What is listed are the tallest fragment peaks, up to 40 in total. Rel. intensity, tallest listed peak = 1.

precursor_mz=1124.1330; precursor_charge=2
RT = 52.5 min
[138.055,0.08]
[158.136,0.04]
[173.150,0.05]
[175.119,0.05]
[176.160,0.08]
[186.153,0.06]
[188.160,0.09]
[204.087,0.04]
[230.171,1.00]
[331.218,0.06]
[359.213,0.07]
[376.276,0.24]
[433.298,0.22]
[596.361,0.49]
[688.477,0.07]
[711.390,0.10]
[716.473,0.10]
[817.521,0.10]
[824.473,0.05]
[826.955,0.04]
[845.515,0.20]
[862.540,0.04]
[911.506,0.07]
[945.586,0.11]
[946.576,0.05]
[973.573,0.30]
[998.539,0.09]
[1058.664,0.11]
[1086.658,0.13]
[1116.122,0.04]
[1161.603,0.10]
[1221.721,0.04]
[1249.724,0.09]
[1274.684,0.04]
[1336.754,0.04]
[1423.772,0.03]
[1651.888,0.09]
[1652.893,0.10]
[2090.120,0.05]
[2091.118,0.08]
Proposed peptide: (tmt)-EK(tmt)EQIYSSLDYGK(tmt)
Est. probability: 0.99
Next best: n/a
Formula: C93[13C]12H166N19[15N]3O31 | Intensity explained: 81% | Source protein: Spectrin beta chain, erythrocytic (Sptb, P15508) | Precursor neutral mass: 2246.251 Da
Fragment matches: 230.171 = intact tag | 331.218 = a1 | 359.213 = b1 | 376.276 = y1 | 433.298 = y2 | 596.361 = y3 | 688.477 = a2 | 711.390 = y4 | 716.473 = b2 | 817.521 = a3 | 824.473 = y5 | 845.515 = b3 | 911.506 = y6 | 973.573 = b4 | 998.539 = y7 | 1058.664 = a5 | 1086.658 = b5 | 1161.603 = y8 | 1221.721 = a6 | 1249.724 = b6 | 1274.684 = y9 | 1336.754 = b7 | 1651.888 = b10 | 1652.893 = b10+i

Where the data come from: Source species: Mus musculus. Sample details: material: skeletal muscle. Protease: trypsin. Tandem mass spectra were obtained on Q Exactive HF.